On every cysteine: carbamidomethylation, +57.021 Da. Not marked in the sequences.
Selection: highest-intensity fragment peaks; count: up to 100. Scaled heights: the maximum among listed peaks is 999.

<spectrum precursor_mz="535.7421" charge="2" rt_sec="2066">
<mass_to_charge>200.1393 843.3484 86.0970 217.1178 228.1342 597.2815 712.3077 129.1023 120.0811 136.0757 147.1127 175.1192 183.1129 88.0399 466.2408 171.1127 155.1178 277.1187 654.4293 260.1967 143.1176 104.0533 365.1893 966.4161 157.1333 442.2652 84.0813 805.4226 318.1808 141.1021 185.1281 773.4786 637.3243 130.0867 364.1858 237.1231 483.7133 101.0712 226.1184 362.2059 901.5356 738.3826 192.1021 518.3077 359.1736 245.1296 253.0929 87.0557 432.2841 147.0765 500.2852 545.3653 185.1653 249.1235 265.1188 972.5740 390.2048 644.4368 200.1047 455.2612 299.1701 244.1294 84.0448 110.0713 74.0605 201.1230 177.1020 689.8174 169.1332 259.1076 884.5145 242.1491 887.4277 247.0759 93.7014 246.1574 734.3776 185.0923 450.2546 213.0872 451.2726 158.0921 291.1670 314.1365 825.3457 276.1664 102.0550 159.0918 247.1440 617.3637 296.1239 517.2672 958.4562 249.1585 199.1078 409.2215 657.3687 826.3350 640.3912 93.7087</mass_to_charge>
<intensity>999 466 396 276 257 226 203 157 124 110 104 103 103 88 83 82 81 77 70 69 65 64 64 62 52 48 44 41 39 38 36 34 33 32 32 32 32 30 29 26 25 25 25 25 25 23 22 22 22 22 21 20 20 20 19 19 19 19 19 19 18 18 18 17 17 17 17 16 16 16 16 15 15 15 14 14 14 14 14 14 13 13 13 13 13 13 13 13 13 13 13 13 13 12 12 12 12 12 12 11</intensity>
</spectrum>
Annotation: 175.12 y1, 246.16 y2, 409.22 y3, 466.24 y4, 597.28 y5, 712.31 y6, 843.35 y7, 228.13 b2, 359.17 b3, 158.09 y1-NH3, 825.35 y7-H2O, 87.06 a1, 200.14 a2, 245.13 internal IM, 247.08 internal MD, 86.10 imm L/I, 88.04 imm D, 104.05 imm M, 136.08 imm Y
Assignment: NIMDMGYAR (confident)
PTMs: none
Chemical formula: C44H71N13O14S2
Mass error: +1.1 ppm
Intensity explained: 53%
Organism: Psylliodes chrysocephalus

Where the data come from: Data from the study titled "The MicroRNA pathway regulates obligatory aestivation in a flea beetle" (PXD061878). In terms of species, the sample is from Psylliodes chrysocephalus. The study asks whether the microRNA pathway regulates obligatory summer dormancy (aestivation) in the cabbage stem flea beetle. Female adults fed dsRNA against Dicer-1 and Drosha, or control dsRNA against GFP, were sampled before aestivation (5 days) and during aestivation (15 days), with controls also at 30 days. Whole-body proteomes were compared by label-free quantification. Sample details: material: whole body, adult females (pool of 4). Enzyme used for proteolysis: trypsin. Fragment spectra were generated by HCD and measured on Q Exactive.